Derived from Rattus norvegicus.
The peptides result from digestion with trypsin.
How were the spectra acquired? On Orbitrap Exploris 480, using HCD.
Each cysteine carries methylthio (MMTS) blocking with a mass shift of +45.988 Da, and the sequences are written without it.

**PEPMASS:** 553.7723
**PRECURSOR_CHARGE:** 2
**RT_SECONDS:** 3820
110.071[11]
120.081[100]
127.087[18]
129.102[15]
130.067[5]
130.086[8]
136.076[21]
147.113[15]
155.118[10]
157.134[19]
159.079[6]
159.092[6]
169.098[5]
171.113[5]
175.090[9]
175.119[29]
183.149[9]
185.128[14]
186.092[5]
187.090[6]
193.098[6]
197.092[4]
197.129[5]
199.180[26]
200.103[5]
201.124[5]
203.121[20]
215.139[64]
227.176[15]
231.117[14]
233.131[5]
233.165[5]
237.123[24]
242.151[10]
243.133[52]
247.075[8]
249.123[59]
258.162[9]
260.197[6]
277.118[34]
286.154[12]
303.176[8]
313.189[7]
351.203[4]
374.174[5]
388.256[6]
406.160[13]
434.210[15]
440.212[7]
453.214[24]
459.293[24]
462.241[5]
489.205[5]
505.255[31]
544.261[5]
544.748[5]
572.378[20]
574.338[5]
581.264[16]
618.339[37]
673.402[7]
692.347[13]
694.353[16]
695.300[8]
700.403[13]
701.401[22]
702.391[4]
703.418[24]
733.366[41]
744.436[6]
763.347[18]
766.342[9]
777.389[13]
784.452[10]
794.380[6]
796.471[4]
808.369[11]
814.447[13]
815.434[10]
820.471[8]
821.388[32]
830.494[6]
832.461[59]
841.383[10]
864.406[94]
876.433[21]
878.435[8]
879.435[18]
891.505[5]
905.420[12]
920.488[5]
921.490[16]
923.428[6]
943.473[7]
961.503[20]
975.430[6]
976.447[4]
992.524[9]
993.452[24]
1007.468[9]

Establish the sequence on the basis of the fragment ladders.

The 2+ precursor ion, m/z 553.7723, has neutral mass 1105.530 Da.

y ladder (C-terminus first), start = water + proton (19.018):
y1 175.119: +156.101 = R
y2 303.176: +128.057 = Q
y4 505.255: +202.079 = a gap consistent with A + M, or T + T
y5 618.339: +113.084 = L/I
y6 733.366: +115.027 = D
y7 864.406: +131.040 = M
y8 993.452: +129.046 = E
The last y ion falls 113.09 short of MH+, which corresponds to L/I

b fragments, read from the N-terminus, starting with one proton (1.007):
b2 243.133: +242.126 = a gap consistent with E + L/I, or K + N
b3 374.174: +131.041 = M
b4 489.205: +115.031 = D

What the steps support is LEMDL[gap 202.079]QR; they leave the rest open. L = Leu or Ile.

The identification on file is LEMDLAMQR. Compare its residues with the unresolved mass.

202.079 Da is AM, whose residues add up to 202.078.
Peptide mass: 1105.526 Da (calculated).

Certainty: confident, 99%
Peaks accounted for: 175.119 = y1+, 303.176 = y2+, 505.255 = y4+, 618.339 = y5+, 733.366 = y6+, 864.406 = y7+, 993.452 = y8+, 243.133 = b2+, 374.174 = b3+, 489.205 = b4+, 286.154 = y2-NH3+, 975.430 = y8-H2O+, 215.139 = a2+